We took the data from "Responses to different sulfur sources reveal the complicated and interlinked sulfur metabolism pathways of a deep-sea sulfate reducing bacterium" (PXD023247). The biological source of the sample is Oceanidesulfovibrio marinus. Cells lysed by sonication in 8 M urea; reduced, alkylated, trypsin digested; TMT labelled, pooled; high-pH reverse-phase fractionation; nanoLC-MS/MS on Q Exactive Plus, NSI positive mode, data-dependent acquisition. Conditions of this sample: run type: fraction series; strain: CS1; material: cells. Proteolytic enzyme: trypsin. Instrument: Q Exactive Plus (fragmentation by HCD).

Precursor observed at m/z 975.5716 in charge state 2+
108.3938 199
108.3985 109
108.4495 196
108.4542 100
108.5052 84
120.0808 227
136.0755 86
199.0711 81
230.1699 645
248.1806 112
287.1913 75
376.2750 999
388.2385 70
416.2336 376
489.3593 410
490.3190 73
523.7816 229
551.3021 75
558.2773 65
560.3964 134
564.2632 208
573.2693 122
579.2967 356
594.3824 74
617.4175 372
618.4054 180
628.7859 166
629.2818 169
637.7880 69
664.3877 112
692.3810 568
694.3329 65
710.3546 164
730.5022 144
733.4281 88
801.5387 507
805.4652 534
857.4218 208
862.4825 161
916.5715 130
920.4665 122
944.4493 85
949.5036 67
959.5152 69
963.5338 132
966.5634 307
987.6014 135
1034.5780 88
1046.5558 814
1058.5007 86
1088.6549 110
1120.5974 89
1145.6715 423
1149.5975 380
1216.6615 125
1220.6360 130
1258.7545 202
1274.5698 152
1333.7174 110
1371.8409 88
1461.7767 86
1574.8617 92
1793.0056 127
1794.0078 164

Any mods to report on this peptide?
Yes (a TMT 6/10/11-plex tag on the N-terminus and a TMT 6/10/11-plex tag on K15).

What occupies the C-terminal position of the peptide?
Lysine (K)

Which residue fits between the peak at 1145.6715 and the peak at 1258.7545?
Subtraction gives 113.0830, which matches the residue mass of leucine or isoleucine (L/I) (113.0841).

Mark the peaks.
y1 at 376.2750, y2 at 489.3593, y3 at 560.3964, y4 at 617.4175, y5 at 730.5022, y6 at 801.5387, y7 at 916.5715, y8 at 987.6014, y9 at 1088.6549, y10 at 1145.6715, y11 at 1258.7545, y12 at 1371.8409, b1 at 287.1913, b2 at 416.2336, b3 at 579.2967, b4 at 692.3810, b5 at 805.4652, b6 at 862.4825, b7 at 963.5338, b8 at 1034.5780, b9 at 1149.5975, b10 at 1220.6360, b11 at 1333.7174, b13 at 1461.7767, b14 at 1574.8617, a2 at 388.2385, a3 at 551.3021, a4 at 664.3877, parent-H2O²⁺ at 966.5634, imm Y at 136.0755, cleaved tag at 230.1699

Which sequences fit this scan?
[TMT6plex]-GEYLLGTADALGALK[TMT6plex]
Certainty: near certain, 99%

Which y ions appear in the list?
y1, y2, y3, y4, y5, y6, y7, y8, y9, y10, y11 and y12.

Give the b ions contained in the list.
b1, b2, b3, b4, b5, b6, b7, b8, b9, b10, b11, b13 and b14.

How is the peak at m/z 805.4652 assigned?
It is b5 at m/z 805.4652: the first 5 residues (GEYLL), charge 1+.